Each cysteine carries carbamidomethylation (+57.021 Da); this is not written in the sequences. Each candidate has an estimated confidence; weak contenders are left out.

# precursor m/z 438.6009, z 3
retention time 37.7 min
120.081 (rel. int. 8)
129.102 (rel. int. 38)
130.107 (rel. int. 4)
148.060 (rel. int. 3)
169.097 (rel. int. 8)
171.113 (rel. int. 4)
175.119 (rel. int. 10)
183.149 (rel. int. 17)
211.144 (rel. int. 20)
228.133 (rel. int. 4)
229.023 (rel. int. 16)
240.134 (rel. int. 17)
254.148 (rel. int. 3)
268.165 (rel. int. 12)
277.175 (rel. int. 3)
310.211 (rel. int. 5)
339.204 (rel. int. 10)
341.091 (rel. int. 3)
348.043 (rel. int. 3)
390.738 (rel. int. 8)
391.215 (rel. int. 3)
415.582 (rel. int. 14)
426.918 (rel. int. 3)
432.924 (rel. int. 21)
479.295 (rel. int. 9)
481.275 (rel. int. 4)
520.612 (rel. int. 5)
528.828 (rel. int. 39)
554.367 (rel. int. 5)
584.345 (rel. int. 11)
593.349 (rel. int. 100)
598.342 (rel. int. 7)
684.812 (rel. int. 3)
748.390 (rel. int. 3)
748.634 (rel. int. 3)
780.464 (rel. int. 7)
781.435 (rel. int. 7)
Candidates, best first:
  KEVARLETLVR, 0.99
Modified residues: none; Elemental formula: C57H104N18O17; Theoretical neutral mass: 1312.7827 Da; Precursor error: -1.4 ppm; Bonds covered: 5 of 10; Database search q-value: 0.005; Order taken from the database: A4-R5, L6-V10
Peak annotations: 171.113 [int. VA], 175.119 [y1], 240.134 [b2-H2O], 339.204 [b3-H2O], 432.924 [parent-NH3^3], 479.295 [y8^2], 528.828 [y9^2], 584.345 [b5], 593.349 [y10^2]

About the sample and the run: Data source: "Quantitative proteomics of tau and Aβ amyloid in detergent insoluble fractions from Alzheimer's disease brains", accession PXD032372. Species sampled: Homo sapiens. Sample details: material: frontal cortex; clinical group: Alzheimer's disease. The protease used was Lys-N. Acquisition details: instrument Orbitrap Eclipse, fragmentation HCD.